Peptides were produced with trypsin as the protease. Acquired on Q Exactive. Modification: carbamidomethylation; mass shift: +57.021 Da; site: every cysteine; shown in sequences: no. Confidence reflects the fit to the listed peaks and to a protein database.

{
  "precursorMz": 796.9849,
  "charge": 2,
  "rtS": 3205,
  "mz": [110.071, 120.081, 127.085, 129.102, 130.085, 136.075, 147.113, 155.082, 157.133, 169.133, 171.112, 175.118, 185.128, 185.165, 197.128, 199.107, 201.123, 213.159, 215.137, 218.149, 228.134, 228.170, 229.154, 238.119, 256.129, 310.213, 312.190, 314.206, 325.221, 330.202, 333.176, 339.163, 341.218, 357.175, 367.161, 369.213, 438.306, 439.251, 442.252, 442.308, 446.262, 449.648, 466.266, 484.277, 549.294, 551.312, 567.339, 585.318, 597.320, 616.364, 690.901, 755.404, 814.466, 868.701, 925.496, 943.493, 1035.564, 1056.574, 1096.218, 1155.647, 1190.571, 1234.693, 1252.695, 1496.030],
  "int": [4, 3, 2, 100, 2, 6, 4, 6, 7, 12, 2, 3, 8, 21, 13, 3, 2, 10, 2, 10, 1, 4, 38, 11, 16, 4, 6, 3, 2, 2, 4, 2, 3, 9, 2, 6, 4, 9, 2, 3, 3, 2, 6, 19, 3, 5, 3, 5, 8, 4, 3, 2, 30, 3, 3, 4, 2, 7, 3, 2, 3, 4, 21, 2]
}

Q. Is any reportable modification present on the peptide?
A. Nope.

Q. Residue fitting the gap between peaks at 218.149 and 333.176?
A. Peak-to-peak difference 115.027; matches aspartate (D), residue mass 115.027.

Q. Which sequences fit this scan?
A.
1) IVKPVLEPTGLLDAK: 0.99

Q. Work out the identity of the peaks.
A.
147.113  y(1)
218.149  y(2)
333.176  y(3)
446.262  y(4)
616.364  y(6)
814.466  y(8)
943.493  y(9)
1056.574  y(10)
1155.647  y(11)
1252.695  y(12)
690.901  y(13)++
213.159  b(2)
438.306  b(4)
129.102  y(1)-H2O
130.085  y(1)-NH3
201.123  y(2)-NH3
925.496  y(9)-H2O
1234.693  y(12)-H2O
185.165  a(2)
238.119  internal PTG-H2O
256.129  internal PTG
310.213  internal PVL
325.221  internal VKP
369.213  internal PTGL
439.251  internal PVLE
597.320  internal PTGLLD

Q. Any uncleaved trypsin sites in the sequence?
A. None present.

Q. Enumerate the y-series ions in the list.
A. y1, y2, y3, y4, y6, y8, y9, y10, y11, y12 and y13.

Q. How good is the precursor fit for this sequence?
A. Calculated m/z 796.9847 implies an error of +0.2 ppm.